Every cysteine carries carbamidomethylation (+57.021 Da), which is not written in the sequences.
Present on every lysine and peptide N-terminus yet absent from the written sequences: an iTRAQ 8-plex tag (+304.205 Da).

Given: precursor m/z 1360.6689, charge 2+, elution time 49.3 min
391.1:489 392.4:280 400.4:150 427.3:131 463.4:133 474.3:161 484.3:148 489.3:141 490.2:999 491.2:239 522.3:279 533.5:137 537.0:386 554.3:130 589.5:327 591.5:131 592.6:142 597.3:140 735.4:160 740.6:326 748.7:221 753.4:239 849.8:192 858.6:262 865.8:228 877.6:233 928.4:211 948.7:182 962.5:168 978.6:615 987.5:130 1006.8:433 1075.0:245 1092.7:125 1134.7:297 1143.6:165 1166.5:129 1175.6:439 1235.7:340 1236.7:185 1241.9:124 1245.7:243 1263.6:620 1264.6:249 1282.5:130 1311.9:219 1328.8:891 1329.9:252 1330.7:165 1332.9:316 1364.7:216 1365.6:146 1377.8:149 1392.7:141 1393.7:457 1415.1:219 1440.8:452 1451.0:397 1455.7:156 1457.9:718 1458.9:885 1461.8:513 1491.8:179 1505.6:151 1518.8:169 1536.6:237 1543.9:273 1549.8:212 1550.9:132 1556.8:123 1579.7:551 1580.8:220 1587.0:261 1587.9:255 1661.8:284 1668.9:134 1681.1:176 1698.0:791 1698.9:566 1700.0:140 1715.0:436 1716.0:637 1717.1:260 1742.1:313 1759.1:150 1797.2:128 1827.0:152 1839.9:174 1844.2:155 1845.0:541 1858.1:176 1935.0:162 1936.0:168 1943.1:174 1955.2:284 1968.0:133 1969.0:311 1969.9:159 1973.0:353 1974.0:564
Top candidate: SAEREEQEESVYNLYVSEVR, confident, 99%
Modified residues: only the fixed ones | Molecular formula: C109[13C]7H182N31[15N]O43 | Precursor mass error: -0.4 ppm | Explained intensity: 37% | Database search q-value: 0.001 | Precursor neutral mass: 2719.323 Da
What each peak is:
- y4, 490.2
- y5, 589.5
- y7, 865.8
- y10, 1241.9
- y11, 1328.8
- y12, 1457.9
- y13, 1587.0
- y14, 1715.0
- y15, 1844.2
- y16, 1973.0
- b2, 463.4
- b3, 592.6
- b4, 748.7
- b5, 877.6
- b6, 1006.8
- b7, 1134.7
- b8, 1263.6
- b9, 1392.7
- b10++, 740.6
- b12, 1742.1
- b14, 1969.0
- y6-NH3, 735.4
- y8-NH3, 962.5
- y15-NH3, 1827.0
- b8-H2O, 1245.7
- b10-H2O, 1461.8
- a9, 1364.7
- y4 isotope, 491.2
- b8 isotope, 1264.6
- y11 isotope, 1329.9
- y13 isotope, 1587.9
- b14 isotope, 1969.9

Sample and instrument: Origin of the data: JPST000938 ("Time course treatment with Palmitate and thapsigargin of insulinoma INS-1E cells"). In terms of species, the sample is from Rattus rattus. Protein digestion was performed with trypsin. Instrument: LTQ Orbitrap Velos (fragmentation by CID). Fragment tolerance: 0.5 m/z.